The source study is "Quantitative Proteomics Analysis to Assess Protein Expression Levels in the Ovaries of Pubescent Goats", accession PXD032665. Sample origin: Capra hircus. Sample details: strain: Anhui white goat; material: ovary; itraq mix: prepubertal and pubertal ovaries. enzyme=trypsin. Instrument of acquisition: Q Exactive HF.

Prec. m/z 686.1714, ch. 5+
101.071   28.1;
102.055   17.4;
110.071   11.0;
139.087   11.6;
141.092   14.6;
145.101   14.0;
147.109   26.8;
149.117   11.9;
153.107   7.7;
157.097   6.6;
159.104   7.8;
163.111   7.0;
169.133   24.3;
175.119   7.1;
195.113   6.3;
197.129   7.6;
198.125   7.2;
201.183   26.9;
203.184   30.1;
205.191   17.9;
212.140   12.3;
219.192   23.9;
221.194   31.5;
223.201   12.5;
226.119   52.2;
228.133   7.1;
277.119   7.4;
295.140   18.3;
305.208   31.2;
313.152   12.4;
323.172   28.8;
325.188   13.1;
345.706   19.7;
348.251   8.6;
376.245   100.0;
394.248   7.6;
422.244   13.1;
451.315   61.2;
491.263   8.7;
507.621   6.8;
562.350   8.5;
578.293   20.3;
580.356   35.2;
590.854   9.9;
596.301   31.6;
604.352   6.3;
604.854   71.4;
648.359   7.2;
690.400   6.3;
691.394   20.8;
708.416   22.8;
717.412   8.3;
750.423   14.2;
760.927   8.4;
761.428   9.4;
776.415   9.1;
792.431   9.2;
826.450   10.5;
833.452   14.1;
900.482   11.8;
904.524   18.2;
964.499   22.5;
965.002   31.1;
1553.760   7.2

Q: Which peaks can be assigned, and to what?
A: y1 +K(+304.21) 451.315, y2 +E 580.356, y3 +Q 708.416, y5 +PV 904.524, y11^2 750.423, b1 +(+304.21)-A 376.245, b5 776.415, b6^2 +K(+304.21) 604.854, b8^2 +PQ 717.412, b9^2 +S 760.927, b10^2 +M 826.450, b12^2 +FE 964.499, y2-18 562.350, y3-18 690.400, y3-17 691.394, y3-18^2 345.706, a1 348.251, int. PPQ 323.172, int. PQV 325.188, int. PPQVSS 596.301, Imm-Q 101.071, Imm-E 102.055, cleaved tag 305.208, b9^2 isotope 761.428, b12^2 isotope 965.002

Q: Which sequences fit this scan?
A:
* (+304.21)-APSSEK(+304.21)PQSMFEPPQVSSPVQEK(+304.21)	99%